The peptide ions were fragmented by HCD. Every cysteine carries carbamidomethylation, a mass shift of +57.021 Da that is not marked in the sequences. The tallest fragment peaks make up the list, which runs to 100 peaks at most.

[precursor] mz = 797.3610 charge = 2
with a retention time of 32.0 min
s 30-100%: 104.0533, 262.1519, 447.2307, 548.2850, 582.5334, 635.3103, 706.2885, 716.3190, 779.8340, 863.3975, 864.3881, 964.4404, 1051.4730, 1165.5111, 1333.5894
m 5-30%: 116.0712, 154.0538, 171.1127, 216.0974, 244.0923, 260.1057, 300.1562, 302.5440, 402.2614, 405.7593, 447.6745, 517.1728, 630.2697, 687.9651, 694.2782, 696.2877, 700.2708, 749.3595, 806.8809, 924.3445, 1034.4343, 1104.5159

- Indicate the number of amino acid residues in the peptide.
  The peptide has 15 residues.

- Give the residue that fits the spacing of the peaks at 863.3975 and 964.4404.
  For a gap of 101.0429, the match is threonine (T), with residue mass 101.0477.

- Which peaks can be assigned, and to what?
  y2 +SR	262.1519
y4 +GQ	447.2307
y5 +T	548.2850
y6 +S	635.3103
y7 +N	749.3595
y8 +N	863.3975
y9 +T	964.4404
y10 +S	1051.4730
y11 +N	1165.5111
b2 +LG	171.1127
b3 +E	300.1562
b6 +ENS	630.2697
y10-NH3	1034.4343
internal-TN	216.0974
internal-EN	244.0923

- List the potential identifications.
  LGEENSTNNSTGQSR, 0.99

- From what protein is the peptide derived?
  Vang-like protein 2 (VANGL2, Q9ULK5), residues 310 to 324.

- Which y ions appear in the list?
  y2, y4, y5, y6, y7, y8, y9, y10 and y11.

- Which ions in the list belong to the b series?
  b2, b3 and b6.